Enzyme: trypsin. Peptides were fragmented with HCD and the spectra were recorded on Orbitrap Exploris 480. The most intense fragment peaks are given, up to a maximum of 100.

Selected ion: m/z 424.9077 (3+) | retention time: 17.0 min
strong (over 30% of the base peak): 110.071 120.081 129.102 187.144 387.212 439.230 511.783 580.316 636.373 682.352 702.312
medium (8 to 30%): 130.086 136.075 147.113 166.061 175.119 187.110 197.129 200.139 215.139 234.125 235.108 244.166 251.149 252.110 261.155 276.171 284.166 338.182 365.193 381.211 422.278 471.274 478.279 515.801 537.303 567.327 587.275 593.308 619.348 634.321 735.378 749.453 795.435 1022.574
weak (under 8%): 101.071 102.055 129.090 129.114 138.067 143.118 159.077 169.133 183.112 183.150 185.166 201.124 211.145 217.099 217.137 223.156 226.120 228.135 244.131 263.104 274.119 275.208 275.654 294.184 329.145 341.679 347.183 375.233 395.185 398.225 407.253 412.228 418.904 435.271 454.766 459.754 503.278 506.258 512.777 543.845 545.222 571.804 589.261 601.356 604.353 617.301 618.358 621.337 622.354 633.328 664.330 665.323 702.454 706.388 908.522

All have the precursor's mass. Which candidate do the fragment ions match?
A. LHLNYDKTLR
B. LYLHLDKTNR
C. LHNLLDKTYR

Best fit: C
Totals of matched b and y ions: 8 for A, 3 for B and 18 for C.

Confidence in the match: secure
What each peak is: 175.119: y1; 338.182: y2; 439.230: y3; 567.327: y4; 284.166: y4^2; 682.352: y5; 341.679: y5^2; 795.435: y6; 398.225: y6^2; 908.522: y7; 454.766: y7^2; 1022.574: y8; 511.783: y8^2; 580.316: y9^2; 387.212: y9^3; 251.149: b2; 365.193: b3; 478.279: b4; 706.388: b6; 275.654: y4-17^2; 665.323: y5-17; 503.278: y8-17^2; 571.804: y9-17^2; 347.183: b3-18; 459.754: b8-17^2; 223.156: a2; 418.904: parent-18^3; 110.071: imm H; 129.114: imm R; 136.075: imm Y
Probably mixed in: TLVDFKK (2+, m/z 425.76): 147.113: y1; 215.139: b2; 275.208: y2; 422.278: y3; 537.303: y4; 636.373: y5; 749.453: y6